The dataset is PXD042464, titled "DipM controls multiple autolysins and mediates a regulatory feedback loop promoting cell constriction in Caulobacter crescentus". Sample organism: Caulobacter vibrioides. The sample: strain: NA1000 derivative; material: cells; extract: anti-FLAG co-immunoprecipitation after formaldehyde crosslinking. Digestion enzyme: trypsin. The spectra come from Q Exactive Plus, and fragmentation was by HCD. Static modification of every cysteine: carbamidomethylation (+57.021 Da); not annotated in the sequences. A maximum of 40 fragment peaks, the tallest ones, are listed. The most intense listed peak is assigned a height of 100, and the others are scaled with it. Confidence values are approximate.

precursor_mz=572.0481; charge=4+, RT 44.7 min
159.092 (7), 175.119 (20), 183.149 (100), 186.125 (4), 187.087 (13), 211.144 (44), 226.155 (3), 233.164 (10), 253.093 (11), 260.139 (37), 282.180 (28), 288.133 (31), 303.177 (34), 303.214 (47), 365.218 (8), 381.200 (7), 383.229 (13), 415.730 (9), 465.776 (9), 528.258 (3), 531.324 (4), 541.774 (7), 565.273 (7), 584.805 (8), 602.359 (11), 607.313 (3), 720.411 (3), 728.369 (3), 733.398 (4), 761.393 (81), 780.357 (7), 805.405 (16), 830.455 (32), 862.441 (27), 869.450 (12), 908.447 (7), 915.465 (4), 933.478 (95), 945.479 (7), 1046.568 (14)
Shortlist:
1) TWIFKGEVLEHDPMALDKR | 99%
Chemical formula: C104H161N27O29S
Error: -1.8 ppm
Intensity explained: 35%
Backbone bonds with an ion: 12 of 18
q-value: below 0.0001
Source protein: Small ribosomal subunit protein uS3 (rpsC, B8H4E0)
Residues: 200-218
Organism: Caulobacter vibrioides
Neutral mass: 2284.163 Da
Stretches of unproven order: T1-W2, I3-F4, V8-E10, P13-M14, L16-D17
Peaks accounted for: y2 (303.214) | a2 (260.139) | y7 (830.455) | b2 (288.133) | b7 (862.441) | y1 (175.119) | y14(2+) (805.405) | y15(2+) (869.450) | y5 (602.359) | y7(2+) (415.730) | y9(2+) (541.774) | y8 (945.479) | immonium W (159.092) | b6 (733.398) | y4 (531.324) | b12(2+) (728.369)